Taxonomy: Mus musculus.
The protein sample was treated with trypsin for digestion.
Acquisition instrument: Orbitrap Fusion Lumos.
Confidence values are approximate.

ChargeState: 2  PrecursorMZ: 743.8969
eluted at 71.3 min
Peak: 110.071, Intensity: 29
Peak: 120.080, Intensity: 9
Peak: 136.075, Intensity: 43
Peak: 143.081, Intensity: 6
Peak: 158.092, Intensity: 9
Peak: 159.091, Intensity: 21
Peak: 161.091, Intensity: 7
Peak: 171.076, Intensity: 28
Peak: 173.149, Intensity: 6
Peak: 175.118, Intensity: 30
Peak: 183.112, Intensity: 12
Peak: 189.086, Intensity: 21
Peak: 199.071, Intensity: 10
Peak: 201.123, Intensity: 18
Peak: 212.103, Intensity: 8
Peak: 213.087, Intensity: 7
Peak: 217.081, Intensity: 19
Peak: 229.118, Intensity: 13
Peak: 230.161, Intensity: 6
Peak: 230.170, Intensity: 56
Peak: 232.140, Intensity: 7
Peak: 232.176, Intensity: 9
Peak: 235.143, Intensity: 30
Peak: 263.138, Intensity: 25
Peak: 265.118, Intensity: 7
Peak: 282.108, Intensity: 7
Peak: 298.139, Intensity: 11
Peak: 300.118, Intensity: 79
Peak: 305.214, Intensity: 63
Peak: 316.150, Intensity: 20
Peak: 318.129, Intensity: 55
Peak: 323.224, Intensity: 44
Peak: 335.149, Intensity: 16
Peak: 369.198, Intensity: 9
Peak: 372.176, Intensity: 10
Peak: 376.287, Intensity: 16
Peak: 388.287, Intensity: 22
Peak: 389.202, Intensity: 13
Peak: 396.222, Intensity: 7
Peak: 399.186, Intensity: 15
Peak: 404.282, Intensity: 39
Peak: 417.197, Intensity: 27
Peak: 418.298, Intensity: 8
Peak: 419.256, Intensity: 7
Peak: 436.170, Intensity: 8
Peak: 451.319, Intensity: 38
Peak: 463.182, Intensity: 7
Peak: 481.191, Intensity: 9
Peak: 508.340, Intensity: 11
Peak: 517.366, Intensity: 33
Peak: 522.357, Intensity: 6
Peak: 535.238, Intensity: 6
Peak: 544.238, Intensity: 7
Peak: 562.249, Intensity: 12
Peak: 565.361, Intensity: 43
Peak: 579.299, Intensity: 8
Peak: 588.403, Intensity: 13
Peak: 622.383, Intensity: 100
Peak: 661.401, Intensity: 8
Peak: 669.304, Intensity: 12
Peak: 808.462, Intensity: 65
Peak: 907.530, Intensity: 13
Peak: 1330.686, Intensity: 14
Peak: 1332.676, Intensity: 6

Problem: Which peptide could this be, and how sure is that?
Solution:
#1 TSEVYVWGGGK[+304.2071], 99%

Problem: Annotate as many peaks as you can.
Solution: immonium Y (136.075); immonium W (159.091); a2 (161.091); b2-H2O (171.076); b2 (189.086); internal SE-H2O (199.071); internal EV-CO (201.123); internal SE (217.081); internal EV (229.118); internal VY-CO (235.143); internal VY (263.138); internal SEV-H2O (298.139); b3-H2O (300.118); tag ion (305.214); internal SEV (316.150); b3 (318.129); a4 (389.202); y5-NH3²⁺ (396.222); b4-H2O (399.186); b4 (417.197); y1 (451.319); y2 (508.340); b5-H2O (562.249); y3 (565.361); y4 (622.383); y5 (808.462); y6 (907.530)

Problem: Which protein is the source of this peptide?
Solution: Serine/threonine-protein kinase Nek9 (Nek9, Q8K1R7), residues 346 to 356.

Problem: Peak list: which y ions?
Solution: y1, y2, y3, y4, y5 and y6.